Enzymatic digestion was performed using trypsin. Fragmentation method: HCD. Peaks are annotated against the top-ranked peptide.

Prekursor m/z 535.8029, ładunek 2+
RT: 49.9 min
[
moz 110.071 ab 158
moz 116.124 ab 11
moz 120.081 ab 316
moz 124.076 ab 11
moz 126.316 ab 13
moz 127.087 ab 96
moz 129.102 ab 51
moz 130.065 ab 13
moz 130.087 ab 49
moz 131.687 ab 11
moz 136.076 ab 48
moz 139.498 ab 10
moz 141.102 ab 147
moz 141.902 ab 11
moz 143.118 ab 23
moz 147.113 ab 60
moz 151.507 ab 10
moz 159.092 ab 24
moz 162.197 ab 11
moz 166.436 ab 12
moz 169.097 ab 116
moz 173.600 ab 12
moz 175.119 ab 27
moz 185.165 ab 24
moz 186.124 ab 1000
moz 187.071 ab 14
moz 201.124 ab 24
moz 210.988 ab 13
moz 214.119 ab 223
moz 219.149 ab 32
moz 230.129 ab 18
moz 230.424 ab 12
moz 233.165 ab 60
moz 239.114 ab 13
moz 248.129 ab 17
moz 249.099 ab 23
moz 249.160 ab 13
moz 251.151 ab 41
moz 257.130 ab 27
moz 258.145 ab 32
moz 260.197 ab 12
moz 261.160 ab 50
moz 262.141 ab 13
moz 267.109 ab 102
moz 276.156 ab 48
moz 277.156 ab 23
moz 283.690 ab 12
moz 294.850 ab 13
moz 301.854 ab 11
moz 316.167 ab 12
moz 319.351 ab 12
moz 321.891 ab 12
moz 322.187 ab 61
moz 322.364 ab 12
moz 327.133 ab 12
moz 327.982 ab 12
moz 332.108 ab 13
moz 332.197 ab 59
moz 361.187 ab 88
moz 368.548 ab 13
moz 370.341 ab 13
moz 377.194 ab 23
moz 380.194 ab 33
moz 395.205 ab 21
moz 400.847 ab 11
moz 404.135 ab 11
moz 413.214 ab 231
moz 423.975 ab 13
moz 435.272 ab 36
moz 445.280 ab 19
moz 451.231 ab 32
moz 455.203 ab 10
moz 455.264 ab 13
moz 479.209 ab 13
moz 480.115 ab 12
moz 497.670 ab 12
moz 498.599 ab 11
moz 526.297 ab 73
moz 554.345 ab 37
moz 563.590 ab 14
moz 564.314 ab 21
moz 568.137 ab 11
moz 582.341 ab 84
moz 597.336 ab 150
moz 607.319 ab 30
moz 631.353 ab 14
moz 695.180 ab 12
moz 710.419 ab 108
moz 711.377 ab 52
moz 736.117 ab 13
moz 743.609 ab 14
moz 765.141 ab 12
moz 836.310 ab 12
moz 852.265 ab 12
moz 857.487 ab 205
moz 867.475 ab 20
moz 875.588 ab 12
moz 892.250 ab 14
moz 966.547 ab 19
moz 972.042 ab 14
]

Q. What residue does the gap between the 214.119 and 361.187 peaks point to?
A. Between the peaks lies a gap of 147.068, matching phenylalanine (F), for which the residue mass is 147.068.

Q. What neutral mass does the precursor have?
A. It comes to 1069.591 Da, via (m/z − 1.00728) × 2.

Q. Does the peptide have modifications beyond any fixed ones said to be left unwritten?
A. No modifications to list.

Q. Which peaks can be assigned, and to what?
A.
  147.113 y1 +K
  276.156 y2 +E
  413.214 y3 +H
  526.297 y4 +L
  597.336 y5 +A
  710.419 y6 +L
  857.487 y7 +F
  214.119 b2 +NV
  361.187 b3 +F
  129.102 y1-H2O
  130.087 y1-NH3
  258.145 y2-H2O
  395.205 y3-H2O
  186.124 a2
  233.165 int(FL-CO)
  239.114 int(HE-CO)
  249.099 int(HE-H2O)
  251.151 int(LH)
  261.160 int(FL)
  267.109 int(HE)
  322.187 int(ALH)
  332.197 int(FLA)
  380.194 int(LHE)
  435.272 int(LALH)
  445.280 int(FLAL)
  451.231 int(ALHE)
  110.071 imm H
  120.081 imm F

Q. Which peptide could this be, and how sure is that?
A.
1. NVFLALHEK | 0.99

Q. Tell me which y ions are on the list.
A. y1, y2, y3, y4, y5, y6 and y7.

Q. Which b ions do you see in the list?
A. b2 and b3.